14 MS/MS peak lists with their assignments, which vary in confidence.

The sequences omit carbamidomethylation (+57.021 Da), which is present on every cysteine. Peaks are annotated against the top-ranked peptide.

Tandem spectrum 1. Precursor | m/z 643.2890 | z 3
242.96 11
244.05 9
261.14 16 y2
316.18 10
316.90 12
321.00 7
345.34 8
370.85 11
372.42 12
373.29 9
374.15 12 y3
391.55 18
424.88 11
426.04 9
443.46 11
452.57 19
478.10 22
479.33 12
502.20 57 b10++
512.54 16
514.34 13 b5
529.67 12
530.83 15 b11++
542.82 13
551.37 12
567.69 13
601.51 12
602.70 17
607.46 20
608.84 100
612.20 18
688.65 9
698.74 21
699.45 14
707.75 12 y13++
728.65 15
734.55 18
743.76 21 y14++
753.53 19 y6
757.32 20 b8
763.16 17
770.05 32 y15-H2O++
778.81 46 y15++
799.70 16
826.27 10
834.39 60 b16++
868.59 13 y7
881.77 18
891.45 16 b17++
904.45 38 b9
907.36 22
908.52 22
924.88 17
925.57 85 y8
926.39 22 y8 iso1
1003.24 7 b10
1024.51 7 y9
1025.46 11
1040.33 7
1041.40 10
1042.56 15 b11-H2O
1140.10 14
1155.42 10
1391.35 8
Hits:
  (ac)-EAEAAGADFVGDTDYINK 80%

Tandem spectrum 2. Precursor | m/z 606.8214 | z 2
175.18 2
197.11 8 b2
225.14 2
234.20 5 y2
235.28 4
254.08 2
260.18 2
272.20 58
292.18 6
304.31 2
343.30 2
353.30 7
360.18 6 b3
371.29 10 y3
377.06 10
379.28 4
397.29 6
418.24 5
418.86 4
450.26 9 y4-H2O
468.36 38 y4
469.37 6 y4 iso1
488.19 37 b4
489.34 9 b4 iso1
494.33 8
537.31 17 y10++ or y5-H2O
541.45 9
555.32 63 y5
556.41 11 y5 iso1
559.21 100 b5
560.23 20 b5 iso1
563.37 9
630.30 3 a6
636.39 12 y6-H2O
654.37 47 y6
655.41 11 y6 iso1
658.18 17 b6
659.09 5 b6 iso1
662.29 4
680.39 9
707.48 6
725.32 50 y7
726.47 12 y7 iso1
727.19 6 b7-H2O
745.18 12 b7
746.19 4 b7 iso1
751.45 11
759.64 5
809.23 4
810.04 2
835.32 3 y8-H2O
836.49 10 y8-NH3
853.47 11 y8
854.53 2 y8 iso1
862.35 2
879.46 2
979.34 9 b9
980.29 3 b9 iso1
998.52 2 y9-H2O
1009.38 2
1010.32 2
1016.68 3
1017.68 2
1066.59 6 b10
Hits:
  (+26)-LGYQAVSPHSK 90%
Calculated mass: 1211.6299 Da

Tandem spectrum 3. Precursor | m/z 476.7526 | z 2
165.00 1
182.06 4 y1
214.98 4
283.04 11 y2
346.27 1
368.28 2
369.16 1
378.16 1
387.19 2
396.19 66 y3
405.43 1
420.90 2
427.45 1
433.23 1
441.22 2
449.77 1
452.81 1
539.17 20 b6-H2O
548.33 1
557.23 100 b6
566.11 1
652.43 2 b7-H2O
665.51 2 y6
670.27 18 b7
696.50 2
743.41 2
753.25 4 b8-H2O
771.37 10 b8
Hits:
  EGTVGLITY 99%
Calculated mass: 951.4913 Da

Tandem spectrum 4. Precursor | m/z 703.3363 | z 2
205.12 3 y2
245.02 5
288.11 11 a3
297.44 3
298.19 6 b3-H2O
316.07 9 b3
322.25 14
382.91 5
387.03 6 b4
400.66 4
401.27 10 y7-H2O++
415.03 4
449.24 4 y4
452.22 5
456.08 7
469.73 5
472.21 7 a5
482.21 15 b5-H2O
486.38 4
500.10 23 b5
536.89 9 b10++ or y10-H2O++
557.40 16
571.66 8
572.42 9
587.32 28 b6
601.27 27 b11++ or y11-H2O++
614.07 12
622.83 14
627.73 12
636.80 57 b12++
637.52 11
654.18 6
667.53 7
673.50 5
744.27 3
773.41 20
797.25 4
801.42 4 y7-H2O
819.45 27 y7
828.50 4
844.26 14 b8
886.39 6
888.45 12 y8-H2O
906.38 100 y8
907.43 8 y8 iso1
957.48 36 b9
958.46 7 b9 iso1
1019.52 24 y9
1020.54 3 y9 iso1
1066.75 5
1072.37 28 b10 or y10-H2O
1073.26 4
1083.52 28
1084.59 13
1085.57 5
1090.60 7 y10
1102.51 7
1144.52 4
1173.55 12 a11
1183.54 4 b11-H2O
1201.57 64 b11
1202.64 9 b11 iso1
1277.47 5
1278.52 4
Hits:
  VSEALSEKLDEAD 99%
Calculated mass: 1404.6620 Da

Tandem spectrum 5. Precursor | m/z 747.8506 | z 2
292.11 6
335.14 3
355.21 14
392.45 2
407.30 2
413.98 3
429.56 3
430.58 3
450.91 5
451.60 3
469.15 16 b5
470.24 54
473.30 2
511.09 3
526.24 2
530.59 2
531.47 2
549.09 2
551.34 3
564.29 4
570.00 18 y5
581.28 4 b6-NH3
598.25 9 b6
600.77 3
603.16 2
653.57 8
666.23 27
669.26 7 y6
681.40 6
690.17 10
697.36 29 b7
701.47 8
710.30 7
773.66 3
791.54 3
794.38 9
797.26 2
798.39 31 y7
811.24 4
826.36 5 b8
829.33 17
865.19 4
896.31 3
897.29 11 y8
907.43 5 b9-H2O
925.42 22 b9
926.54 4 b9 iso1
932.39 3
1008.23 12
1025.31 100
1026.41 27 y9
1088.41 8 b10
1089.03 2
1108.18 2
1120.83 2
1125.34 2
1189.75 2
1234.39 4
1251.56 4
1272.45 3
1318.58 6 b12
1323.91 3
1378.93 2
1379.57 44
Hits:
  GNPTVEVEVYTETG 99%
Calculated mass: 1493.6886 Da

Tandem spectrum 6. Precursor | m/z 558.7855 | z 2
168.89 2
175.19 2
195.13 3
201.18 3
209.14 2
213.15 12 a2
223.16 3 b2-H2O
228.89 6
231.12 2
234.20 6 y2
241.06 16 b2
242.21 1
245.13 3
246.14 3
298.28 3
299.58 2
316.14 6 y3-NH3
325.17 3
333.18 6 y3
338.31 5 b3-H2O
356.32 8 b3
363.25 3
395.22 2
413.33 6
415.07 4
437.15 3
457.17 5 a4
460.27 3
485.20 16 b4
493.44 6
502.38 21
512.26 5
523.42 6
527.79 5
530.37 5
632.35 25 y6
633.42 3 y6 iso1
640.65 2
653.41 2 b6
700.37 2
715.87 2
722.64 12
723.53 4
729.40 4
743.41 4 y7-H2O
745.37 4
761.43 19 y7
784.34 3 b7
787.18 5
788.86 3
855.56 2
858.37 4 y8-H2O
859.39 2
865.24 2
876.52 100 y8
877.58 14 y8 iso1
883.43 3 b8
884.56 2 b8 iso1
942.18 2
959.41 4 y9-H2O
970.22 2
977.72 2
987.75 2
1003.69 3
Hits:
  (+26)-LTDEAPMVSK 75%

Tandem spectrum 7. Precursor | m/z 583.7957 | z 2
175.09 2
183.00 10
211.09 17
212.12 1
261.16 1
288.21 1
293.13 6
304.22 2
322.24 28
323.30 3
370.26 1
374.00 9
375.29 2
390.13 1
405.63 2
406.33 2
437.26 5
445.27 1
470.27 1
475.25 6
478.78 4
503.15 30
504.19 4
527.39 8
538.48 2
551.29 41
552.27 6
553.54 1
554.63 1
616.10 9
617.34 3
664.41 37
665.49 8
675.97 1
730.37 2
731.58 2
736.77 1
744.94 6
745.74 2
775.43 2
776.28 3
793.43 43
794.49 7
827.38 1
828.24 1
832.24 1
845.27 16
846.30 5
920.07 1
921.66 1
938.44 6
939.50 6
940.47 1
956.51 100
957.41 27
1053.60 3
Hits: no confident match

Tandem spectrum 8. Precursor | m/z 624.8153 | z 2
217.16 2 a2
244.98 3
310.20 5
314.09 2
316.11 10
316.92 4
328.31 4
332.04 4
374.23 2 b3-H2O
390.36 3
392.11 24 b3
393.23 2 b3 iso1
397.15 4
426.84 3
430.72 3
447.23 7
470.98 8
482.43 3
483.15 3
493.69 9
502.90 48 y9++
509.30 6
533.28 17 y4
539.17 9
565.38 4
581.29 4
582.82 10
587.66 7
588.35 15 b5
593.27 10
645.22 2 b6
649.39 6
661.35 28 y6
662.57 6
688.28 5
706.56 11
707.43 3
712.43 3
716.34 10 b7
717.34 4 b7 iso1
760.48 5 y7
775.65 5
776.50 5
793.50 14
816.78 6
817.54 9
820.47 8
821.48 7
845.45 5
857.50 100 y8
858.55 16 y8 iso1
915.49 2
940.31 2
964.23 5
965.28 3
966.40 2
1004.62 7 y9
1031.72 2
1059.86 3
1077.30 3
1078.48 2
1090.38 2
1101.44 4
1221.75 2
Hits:
  MIM(ox)PVGAPNFR 98%
Calculated mass: 1247.6155 Da

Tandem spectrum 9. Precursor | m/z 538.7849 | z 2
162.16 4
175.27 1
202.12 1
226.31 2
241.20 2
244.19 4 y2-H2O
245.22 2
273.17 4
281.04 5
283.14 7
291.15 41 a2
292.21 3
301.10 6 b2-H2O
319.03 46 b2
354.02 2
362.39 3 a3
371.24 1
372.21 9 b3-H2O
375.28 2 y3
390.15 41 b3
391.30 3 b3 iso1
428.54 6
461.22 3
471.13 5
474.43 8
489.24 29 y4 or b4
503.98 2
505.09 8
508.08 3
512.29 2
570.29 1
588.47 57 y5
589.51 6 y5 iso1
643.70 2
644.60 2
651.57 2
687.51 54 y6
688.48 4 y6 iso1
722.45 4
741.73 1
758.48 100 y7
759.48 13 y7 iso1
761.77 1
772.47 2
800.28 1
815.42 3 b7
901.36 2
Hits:
  (+26)-EYAVVNLDK 85%
Calculated mass: 1075.5550 Da

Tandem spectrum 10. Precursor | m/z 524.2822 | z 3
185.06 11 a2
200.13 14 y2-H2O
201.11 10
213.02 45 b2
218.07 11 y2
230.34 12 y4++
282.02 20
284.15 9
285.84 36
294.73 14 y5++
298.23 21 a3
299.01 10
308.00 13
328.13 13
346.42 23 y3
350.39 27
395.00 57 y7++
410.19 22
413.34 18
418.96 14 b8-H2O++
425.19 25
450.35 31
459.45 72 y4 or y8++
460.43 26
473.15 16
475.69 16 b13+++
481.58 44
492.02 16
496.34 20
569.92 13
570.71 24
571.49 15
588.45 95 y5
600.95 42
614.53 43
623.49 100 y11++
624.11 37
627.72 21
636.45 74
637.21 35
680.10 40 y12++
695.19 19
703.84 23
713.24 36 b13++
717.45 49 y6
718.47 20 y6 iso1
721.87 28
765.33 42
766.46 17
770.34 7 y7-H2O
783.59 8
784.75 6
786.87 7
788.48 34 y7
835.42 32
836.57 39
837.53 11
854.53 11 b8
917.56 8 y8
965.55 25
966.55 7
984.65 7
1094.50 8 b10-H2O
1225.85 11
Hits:
  (+26)-EGIAKEEAEELKAK 45%

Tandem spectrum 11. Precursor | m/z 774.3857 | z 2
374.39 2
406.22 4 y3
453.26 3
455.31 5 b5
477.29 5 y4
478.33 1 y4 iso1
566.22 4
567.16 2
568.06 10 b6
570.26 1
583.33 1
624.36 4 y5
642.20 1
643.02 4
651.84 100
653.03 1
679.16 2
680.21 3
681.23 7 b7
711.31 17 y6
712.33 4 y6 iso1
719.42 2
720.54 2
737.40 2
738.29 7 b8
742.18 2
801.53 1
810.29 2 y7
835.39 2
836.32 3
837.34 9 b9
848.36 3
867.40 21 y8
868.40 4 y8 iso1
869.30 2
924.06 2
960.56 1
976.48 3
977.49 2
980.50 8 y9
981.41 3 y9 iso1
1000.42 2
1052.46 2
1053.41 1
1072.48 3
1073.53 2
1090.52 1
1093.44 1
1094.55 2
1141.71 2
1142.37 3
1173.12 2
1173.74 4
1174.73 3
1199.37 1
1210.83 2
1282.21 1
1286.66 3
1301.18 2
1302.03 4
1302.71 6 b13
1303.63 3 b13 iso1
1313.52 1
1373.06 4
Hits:
  (fo)-LGANAILGVSM(ox)ACAR 90%
Calculated mass: 1546.7596 Da

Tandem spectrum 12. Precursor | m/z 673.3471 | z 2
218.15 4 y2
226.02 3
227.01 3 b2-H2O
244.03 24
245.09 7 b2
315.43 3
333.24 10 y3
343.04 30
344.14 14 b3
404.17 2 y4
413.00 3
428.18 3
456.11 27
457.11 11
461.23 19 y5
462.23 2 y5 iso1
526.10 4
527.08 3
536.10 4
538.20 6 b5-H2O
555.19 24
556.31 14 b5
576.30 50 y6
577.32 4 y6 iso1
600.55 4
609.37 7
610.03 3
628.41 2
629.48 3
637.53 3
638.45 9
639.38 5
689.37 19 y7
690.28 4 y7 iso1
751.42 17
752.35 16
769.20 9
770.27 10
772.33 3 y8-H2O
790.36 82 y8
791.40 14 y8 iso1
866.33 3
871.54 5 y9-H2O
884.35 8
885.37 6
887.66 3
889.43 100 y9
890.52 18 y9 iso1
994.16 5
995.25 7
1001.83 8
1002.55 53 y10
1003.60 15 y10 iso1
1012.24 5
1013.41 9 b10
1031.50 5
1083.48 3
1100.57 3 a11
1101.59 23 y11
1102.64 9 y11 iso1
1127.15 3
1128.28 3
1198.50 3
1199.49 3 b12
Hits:
  DQ(deam)VIVTIDGADAK 70%
  DQVIVTIDGADAK at M+1 25%
The extra dalton could be deamidation or an isotope peak.

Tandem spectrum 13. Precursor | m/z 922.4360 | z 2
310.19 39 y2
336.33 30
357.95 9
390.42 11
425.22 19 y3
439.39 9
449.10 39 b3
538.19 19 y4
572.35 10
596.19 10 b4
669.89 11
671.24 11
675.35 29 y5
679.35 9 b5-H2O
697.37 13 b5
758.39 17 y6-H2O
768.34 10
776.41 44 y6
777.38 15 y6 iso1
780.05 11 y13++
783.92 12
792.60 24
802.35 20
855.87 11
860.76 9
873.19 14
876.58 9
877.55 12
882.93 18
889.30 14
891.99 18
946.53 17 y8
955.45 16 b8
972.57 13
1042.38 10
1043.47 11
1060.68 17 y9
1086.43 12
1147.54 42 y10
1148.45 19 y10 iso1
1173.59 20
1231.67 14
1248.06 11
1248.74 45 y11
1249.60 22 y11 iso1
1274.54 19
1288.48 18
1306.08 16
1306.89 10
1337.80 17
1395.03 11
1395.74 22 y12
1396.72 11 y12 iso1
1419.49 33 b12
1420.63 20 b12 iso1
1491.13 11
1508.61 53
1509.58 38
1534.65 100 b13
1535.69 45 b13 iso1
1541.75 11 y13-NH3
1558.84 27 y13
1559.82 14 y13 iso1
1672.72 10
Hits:
  (+26)-VCYFTSNGITHIDYK 90%
Calculated mass: 1842.8611 Da

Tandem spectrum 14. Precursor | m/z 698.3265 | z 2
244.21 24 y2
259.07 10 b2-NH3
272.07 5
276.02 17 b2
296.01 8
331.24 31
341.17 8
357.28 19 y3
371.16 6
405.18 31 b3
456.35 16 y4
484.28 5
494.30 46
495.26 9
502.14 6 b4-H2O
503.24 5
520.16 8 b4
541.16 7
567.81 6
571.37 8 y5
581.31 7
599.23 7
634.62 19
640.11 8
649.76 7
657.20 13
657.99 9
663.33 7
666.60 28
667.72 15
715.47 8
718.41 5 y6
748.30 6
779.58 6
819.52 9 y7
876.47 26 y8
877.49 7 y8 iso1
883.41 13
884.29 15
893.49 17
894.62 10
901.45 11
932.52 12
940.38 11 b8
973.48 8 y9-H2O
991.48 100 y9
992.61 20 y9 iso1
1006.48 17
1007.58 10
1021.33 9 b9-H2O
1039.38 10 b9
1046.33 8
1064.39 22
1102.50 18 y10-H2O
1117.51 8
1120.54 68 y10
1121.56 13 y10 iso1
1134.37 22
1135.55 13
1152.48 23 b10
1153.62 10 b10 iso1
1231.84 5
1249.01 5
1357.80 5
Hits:
  M(ox)QEN(deam)GTFDVLPK 99%
Calculated mass: 1394.6388 Da

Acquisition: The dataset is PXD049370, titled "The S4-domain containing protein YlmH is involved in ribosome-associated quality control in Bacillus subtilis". Taxonomy: Bacillus subtilis subsp. subtilis str. 168. The study looks for new ribosome rescue factors in Bacillus subtilis and identifies YlmH as a ribosome-associated quality control factor. Proteomics of anti-FLAG pull-downs (YlmH-FLAG, other tagged proteins and an untagged control) confirmed that YlmH co-purifies with 50S ribosomal subunit proteins. Proteolysis was carried out with trypsin. The mass spectrometer was Q Exactive Plus. The fragment scans are low resolution (about ±0.5 m/z).